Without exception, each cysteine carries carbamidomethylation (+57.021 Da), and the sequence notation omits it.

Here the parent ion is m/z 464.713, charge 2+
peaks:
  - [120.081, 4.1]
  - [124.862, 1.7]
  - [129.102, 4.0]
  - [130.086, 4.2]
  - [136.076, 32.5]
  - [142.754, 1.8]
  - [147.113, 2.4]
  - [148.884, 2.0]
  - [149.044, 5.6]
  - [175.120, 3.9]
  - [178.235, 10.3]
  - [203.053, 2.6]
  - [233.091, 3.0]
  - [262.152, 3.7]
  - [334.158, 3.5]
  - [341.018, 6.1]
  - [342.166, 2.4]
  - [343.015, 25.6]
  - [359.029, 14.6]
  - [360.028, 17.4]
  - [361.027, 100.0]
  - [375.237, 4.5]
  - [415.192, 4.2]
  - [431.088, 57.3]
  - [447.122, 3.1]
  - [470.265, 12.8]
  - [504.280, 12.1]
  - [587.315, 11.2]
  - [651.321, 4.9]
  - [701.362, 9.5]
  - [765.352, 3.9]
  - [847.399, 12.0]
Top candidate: YNM(+15.99)ELSR, 99%
PTMs: oxidation on M3
Elemental formula: C38H61N11O14S
Matched intensity: 22%
Observed mass: 927.411 Da
Residues the ladder does not order: none
Peaks accounted for: imm. Y (136.076), y1 (175.120), y2 (262.152), y3 (375.237), y4 (504.280), y5-CH4SO (587.315), y5 (651.321), y6-CH4SO (701.362), y6 (765.352)

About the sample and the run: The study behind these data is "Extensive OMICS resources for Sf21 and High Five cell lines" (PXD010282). Species in the dataset: Spodoptera frugiperda and Trichoplusia ni. Sample conditions: strain: High Five; material: cells; extract: tryptic peptides, high pH reversed-phase prefractionated; method: MaxQuant Andromeda peak list, HCD FTMS. Digested with trypsin. Processing: isotope clusters collapsed and converted to charge 1; other peaks left as measured.